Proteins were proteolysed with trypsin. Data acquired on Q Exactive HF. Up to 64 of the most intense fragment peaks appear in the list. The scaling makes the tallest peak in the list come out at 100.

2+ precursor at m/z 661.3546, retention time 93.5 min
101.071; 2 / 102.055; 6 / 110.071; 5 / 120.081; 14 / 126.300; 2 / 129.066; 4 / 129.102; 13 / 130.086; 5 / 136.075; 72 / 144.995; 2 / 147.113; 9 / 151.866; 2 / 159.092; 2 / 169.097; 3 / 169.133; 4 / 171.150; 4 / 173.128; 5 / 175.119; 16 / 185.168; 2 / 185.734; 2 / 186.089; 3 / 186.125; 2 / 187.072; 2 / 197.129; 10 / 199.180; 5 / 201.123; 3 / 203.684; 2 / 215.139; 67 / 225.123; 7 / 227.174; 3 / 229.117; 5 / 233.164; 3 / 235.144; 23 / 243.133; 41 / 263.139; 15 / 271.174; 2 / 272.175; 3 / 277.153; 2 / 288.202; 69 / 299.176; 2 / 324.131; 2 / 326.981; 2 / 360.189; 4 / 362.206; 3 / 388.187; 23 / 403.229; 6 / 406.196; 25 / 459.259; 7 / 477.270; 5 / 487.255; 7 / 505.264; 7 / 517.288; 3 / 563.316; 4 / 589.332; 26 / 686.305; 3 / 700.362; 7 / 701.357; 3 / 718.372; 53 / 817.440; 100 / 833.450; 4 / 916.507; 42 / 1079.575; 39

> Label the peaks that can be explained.
175.119 y1 +R, 288.202 y2 +I, 403.229 y3 +D, 589.332 y5 +SV, 718.372 y6 +E, 817.440 y7 +V, 916.507 y8 +V, 1079.575 y9 +Y, 243.133 b2 +EI, 406.196 b3 +Y, 505.264 b4 +V, 271.174 y2-NH3, 700.362 y6-H2O, 225.123 b2-H2O, 388.187 b3-H2O, 487.255 b4-H2O, 102.055 a1, 215.139 a2, 477.270 a4, 201.123 int(VE-CO), 229.117 int(VE), 235.144 int(YV-CO), 263.139 int(YV), 277.153 int(IY), 362.206 int(YVV), 136.075 imm. Y

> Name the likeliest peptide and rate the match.
EIYVVESVDIR
Assignment confidence: 99%

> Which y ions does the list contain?
y1, y2, y3, y5, y6, y7, y8 and y9.

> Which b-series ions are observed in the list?
b2, b3 and b4.